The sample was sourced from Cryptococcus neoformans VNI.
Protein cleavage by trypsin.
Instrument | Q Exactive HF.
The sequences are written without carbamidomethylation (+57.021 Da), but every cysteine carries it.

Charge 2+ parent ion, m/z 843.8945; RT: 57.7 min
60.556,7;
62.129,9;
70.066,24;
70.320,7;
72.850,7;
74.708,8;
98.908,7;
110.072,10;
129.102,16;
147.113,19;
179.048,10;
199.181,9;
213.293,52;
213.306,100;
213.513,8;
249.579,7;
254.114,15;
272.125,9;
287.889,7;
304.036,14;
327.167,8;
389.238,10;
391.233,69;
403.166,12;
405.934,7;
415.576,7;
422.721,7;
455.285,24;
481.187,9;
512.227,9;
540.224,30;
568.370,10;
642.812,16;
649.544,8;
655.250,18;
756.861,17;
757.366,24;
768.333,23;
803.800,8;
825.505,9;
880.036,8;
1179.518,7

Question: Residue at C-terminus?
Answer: K (lysine).

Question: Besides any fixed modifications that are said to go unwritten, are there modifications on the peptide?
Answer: Negative.

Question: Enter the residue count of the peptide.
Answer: Peptide length = 16 residues.

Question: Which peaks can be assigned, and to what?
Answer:
- 147.113: y1 +K
- 391.233: y3 +PF
- 642.812: y12++
- 756.861: y14++ +PM
- 272.125: b3 +SSP
- 403.166: b4 +M
- 540.224: b5 +H
- 655.250: b6 +D
- 768.333: b7 +L
- 512.227: b10++ +PAS
- 129.102: y1-H2O
- 254.114: b3-H2O
- 481.187: int. PMHD
- 70.066: imm(P)
- 110.072: imm(H)
- 757.366: y14++ 13C

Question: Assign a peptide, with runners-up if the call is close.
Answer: SSPMHDLPASGSEPFK (confidence 0.99)